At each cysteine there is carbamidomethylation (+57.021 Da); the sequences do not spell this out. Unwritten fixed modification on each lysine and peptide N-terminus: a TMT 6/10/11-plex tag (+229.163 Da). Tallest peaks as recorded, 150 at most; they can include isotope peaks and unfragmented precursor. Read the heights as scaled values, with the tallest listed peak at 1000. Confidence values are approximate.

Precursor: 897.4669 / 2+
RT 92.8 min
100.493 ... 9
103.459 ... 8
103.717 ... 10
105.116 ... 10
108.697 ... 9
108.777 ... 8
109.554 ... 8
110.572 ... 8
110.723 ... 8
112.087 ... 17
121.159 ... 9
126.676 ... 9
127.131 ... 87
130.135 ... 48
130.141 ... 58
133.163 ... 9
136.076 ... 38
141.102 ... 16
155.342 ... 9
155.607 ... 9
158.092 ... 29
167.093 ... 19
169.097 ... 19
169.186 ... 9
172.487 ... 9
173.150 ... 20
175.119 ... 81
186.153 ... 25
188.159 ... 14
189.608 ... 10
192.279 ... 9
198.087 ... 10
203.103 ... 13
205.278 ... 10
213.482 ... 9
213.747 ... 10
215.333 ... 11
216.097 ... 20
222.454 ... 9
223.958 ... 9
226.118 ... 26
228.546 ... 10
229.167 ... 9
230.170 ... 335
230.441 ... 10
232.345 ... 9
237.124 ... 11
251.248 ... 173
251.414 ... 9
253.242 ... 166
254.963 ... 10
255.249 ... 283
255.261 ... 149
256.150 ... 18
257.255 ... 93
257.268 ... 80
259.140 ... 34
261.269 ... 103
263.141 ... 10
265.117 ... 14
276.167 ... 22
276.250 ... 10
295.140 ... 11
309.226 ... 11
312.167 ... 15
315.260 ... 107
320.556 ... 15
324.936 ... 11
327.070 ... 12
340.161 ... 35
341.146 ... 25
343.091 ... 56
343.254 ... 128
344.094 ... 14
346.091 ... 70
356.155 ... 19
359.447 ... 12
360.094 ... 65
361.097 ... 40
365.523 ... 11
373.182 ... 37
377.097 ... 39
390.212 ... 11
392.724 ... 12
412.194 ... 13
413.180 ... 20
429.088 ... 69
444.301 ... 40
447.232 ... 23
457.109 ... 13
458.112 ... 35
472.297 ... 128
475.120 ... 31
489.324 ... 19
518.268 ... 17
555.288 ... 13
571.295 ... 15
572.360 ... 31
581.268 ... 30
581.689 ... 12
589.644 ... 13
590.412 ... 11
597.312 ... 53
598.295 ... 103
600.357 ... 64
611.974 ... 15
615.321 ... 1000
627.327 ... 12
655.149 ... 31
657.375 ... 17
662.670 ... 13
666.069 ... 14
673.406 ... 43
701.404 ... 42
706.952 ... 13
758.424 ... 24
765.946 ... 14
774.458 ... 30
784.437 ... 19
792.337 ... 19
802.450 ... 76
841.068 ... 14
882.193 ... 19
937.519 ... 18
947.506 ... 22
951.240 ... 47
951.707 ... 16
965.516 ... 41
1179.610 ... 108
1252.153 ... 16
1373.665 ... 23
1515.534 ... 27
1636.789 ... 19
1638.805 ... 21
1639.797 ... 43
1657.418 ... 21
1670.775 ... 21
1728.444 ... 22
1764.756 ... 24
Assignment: LEQTTYVDPAGNTR
Conf.: very strong
PTMs: only the fixed ones
Elemental formula: C74[13C]4H125N20[15N]O27
Intensity explained: 54%
Backbone bonds with an ion: 12 of 13
Source protein: ADP-sugar pyrophosphatase (A0A3Q2C9U0)
Taxon: Cyprinodon variegatus
Residues whose order the peaks leave open: V7-D8
Fragment matches:
y(6)+ 615.321
tag ion 230.170
b(1)+ 343.254
b(2)+ 472.297
b(8)+ 1179.610
a(1)+ 315.260
y(6)-NH3+ 598.295
tag reporter 127.131
y(1)+ 175.119
b(5)+ 802.450
b(3)+ 600.357
tag reporter 130.141
y(6)-H2O+ 597.312
tag reporter 130.135
a(4)+ 673.406
b(4)+ 701.404
b(6)+ 965.516
a(2)+ 444.301
immonium Y 136.076
y(3)-NH3+ 373.182
int. PAGN 340.161
y(2)-NH3+ 259.140
a(3)+ 572.360
a(5)+ 774.458
y(1)-NH3+ 158.092
int. PAG 226.118
int. DPAG 341.146
y(4)+ 447.232
b(6)-H2O+ 947.506
y(2)+ 276.167
int. NT 216.097
b(5)-H2O+ 784.437
int. PA 169.097
a(6)+ 937.519
immonium R-NH3 112.087
y(5)+ 518.268
int. PA-CO 141.102
int. TY 265.117
int. TT 203.103
y(3)+ 390.212
int. TY-CO 237.124
int. YV 263.141
int. NT-H2O 198.087

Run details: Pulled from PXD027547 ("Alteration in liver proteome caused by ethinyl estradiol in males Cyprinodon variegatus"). The sample comes from Cyprinodon variegatus. The sample: run type: fraction series; material: liver; sex: male; TMT mix: 5 ethinyl estradiol 100 ng/L pools and 5 solvent control (DMSO) pools; time: 7 days exposure. Peptides were produced with trypsin as the protease. Spectra from LTQ Orbitrap Elite.